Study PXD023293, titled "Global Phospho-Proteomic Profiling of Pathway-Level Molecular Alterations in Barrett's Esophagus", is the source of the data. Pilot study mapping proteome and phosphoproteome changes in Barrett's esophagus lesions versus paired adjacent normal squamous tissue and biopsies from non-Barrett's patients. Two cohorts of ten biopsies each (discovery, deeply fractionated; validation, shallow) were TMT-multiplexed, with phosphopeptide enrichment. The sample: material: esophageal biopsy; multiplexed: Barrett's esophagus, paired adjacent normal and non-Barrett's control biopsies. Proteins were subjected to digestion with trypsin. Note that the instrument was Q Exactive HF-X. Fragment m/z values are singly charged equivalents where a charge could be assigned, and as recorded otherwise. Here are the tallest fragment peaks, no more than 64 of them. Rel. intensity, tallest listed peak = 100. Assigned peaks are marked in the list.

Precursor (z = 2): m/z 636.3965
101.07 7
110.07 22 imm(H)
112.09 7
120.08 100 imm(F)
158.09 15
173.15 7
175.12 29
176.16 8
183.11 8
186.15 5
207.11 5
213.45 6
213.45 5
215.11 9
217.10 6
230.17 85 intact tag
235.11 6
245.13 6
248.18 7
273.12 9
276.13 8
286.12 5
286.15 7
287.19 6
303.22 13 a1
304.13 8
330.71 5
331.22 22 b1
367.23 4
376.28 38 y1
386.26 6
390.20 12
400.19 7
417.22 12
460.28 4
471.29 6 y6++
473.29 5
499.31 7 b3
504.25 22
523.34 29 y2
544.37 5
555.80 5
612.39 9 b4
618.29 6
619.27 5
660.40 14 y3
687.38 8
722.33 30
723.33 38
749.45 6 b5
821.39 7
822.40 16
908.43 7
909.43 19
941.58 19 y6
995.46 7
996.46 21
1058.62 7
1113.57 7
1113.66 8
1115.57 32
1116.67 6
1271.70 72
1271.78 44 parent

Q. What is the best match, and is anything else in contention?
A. [+229.1629]-TPALHFK[+229.1629] (prob. 95%)

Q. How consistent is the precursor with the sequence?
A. Theoretical m/z = 636.3974, thus error = -1.5 ppm.

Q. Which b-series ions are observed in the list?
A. b1, b3, b4 and b5.

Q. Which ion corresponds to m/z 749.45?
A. That's b5 at m/z 749.45, in other words the first 5 residues (TPALH), charge 1+.